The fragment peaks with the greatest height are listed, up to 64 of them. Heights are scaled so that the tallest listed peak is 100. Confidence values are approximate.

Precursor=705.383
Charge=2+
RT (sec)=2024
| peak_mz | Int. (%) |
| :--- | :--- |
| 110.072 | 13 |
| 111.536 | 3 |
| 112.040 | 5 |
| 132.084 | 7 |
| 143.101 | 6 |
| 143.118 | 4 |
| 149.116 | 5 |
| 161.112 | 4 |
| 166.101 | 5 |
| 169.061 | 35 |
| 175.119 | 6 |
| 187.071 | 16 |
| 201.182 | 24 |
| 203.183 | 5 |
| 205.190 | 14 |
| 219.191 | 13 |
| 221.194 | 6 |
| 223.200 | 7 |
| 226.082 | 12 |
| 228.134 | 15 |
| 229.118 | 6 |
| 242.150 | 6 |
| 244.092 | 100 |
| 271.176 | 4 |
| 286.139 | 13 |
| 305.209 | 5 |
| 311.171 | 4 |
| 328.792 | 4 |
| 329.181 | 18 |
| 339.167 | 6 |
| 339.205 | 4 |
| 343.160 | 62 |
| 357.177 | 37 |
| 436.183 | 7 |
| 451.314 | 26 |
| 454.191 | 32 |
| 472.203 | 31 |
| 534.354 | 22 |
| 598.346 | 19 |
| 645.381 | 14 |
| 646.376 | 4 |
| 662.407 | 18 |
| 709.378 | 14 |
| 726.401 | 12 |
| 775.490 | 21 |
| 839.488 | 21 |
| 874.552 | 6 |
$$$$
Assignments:
mz,ion
451.31,y1
598.35,y2
726.40,y3
839.49,y4
187.07,b2
244.09,b3
357.18,b4
472.20,b5
534.35,y2-CH4SO
662.41,y3-CH4SO
709.38,y3-NH3
775.49,y4-CH4SO
169.06,b2-H2O
226.08,b3-H2O
339.17,b4-H2O
454.19,b5-H2O
329.18,a4
228.13,int GGL
229.12,int LD
242.15,int LQ
286.14,int GLD
343.16,int GGLD
305.21,intact tag
Sequences that fit:
1. [Acetyl]-SGGLDVLQM[Oxidation]K[iTRAQ8plex] - very strong
Chemical formula: C53[13C]7H104N15[15N]O20S; Share of listed intensity explained: 76%; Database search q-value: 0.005; Protein: Small ribosomal subunit protein uS2 (LAMR1, R4L845); Location: 2-11; Protein's organism: Ctenopharyngodon idella; Observed mass: 1408.751 Da; Residues whose order the peaks leave open: S1-G2

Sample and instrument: The protease used was trypsin. Data were collected on Q Exactive.